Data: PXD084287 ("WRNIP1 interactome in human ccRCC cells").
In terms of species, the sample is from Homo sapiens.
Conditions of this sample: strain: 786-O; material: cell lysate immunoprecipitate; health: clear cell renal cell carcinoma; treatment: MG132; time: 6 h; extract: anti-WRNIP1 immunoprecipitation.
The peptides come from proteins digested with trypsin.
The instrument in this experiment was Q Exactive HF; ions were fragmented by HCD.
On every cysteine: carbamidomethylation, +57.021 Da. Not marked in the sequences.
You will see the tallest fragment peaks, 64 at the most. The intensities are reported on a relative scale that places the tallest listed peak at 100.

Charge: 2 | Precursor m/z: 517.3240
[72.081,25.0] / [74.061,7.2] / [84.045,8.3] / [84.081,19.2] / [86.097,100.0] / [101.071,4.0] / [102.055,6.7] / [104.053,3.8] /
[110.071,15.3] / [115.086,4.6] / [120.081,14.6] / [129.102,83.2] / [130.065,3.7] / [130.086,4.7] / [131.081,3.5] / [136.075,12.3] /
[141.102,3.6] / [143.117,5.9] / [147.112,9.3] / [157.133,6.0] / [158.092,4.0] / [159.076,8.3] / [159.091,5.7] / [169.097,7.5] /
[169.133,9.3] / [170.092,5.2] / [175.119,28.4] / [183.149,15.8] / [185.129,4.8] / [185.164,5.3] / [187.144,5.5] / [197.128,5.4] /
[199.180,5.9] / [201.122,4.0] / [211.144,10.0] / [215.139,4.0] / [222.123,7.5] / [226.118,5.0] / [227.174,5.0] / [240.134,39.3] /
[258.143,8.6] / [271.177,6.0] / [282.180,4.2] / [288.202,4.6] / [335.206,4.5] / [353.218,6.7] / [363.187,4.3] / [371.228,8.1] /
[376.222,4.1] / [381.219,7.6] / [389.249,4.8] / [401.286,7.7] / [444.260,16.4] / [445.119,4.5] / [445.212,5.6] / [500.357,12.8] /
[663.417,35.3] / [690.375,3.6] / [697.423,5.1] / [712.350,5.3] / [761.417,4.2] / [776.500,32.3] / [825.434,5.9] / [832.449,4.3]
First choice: EKIYVLLR (confident)
Molecular formula: C49H84N12O12; Error: +0.3 ppm; Backbone bonds with an ion: 6 of 7; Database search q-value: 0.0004; Taxon: Homo sapiens; Measured neutral mass: 1032.633 Da
Peak identities:
y1: 175.119
y2: 288.202
y3: 401.286
y4: 500.357
y5: 663.417
y6: 776.500
b2: 258.143
b3: 371.228
y1-NH3: 158.092
y2-NH3: 271.177
b2-H2O: 240.134
b3-H2O: 353.218
a1: 102.055
internal LL-CO: 199.180
internal LL: 227.174
internal IYV: 376.222
imm. V: 72.081
imm. E-H2O: 84.045
imm. K-NH3: 84.081
imm. L/I: 86.097
imm. Y: 136.075